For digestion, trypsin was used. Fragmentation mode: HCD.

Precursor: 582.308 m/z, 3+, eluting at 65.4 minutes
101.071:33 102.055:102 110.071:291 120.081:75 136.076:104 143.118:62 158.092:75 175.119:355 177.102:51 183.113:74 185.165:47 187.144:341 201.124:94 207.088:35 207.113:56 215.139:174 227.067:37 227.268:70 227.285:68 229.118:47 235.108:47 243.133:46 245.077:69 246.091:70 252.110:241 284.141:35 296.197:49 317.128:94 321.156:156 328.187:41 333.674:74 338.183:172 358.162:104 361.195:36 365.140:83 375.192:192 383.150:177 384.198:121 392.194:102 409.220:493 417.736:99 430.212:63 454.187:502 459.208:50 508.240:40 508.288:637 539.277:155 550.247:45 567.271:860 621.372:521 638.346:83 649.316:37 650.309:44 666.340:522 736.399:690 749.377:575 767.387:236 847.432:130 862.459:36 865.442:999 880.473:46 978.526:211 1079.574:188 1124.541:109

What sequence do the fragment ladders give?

The precursor's neutral mass is 1743.902 Da, given m/z 582.308 and charge 3+.

y series, C-terminal residue first, counted from water plus a proton (19.018):
y1 175.119: +156.101 = R
y2 338.183: +163.064 = Y
y3 409.220: +71.037 = A
y4 508.288: +99.068 = V
y5 621.372: +113.084 = L/I
y6 736.399: +115.027 = D
y7 865.442: +129.043 = E
y8 978.526: +113.084 = L/I
y9 1079.574: +101.048 = T
Difference between MH+ and the last y ion: 665.34 = a gap, not read here

b series, N-terminal residue first, counted from a proton (1.007):
b2 252.110: +251.103 = possibly H + N
b3 383.150: +131.040 = M
b4 454.187: +71.037 = A
b5 567.271: +113.084 = L/I
b6 666.340: +99.069 = V
b7 767.387: +101.047 = T
b8 880.473: +113.086 = L/I
b10 1124.541: +244.068 = possibly D + E

Together the steps give [251.103]MALVTLEDLVAYR, with each open stretch written as its mass. Each L may be isoleucine.

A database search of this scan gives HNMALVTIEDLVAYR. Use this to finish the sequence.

The gap of 251.103 is HN, calculated 251.102.
Total: 1743.898 Da calculated, 1743.902 Da from the precursor.

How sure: very strong, 99%
Peak assignments:
102.055 imm(E)
110.071 imm(H)
136.076 imm(Y)
158.092 y1-NH3
175.119 y1
183.113 int(VT-H2O)
187.144 int(TI-CO)
201.124 int(VT)
207.113 int(AY-CO)
215.139 int(TI)
227.067 int(ED-H2O)
229.118 int(DL)
235.108 int(AY)
243.133 int(IE)
245.077 int(ED)
246.091 int(NM)
252.110 b2
284.141 b5++
317.128 int(NMA)
321.156 y2-NH3
328.187 int(DLV)
333.674 b6++
338.183 y2
358.162 int(IED)
365.140 b3-H2O
375.192 b7-H2O++
383.150 b3
384.198 b7++
392.194 y3-NH3
409.220 y3
430.212 int(NMAL)
454.187 b4
459.208 int(TIED)
508.288 y4
539.277 a5
550.247 b5-NH3
567.271 b5
621.372 y5
638.346 a6
649.316 b6-NH3
666.340 b6
736.399 y6
749.377 b7-H2O
767.387 b7
847.432 y7-H2O
862.459 b8-H2O
865.442 y7
880.473 b8
978.526 y8
1079.574 y9
1124.541 b10